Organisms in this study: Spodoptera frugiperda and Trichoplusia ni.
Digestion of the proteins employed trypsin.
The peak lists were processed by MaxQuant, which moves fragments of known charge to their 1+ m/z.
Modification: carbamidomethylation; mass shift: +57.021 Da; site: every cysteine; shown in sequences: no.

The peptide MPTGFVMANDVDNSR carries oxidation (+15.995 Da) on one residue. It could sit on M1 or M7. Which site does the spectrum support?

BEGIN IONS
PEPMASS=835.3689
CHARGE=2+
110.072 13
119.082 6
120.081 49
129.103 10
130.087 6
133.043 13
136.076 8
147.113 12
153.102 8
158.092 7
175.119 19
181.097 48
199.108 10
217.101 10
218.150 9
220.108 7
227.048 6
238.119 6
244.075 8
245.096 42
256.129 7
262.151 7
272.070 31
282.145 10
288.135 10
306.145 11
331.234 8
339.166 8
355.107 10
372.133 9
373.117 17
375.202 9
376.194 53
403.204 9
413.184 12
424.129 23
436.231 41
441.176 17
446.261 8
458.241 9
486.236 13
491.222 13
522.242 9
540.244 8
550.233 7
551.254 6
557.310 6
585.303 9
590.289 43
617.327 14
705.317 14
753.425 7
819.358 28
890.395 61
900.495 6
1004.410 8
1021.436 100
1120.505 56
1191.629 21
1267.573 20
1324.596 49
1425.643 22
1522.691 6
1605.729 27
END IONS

The fragment evidence, y9 at 1021.436, y10 at 1120.505 and y12 at 1324.596, agrees with M1 but not with M7. It sits on M1: M(ox)PTGFVMANDVDNSR.

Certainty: 99%
Labelled peaks:
175.119: y1
262.151: y2
376.194: y3
491.222: y4
590.289: y5
705.317: y6
819.358: y7
890.395: y8
1021.436: y9
1120.505: y10
1267.573: y11
1324.596: y12
1425.643: y13
1522.691: y14
245.096: b2
550.233: b5
158.092: y1-NH3
1004.410: y9-NH3
181.097: b2-CH4SO
282.145: b3-CH4SO
339.166: b4-CH4SO
486.236: b5-CH4SO
585.303: b6-CH4SO
217.101: a2
522.242: a5
199.108: int PT
238.119: int PTG-H2O
256.129: int PTG
288.135: int TGF-H2O
306.145: int TGF
120.081: F immonium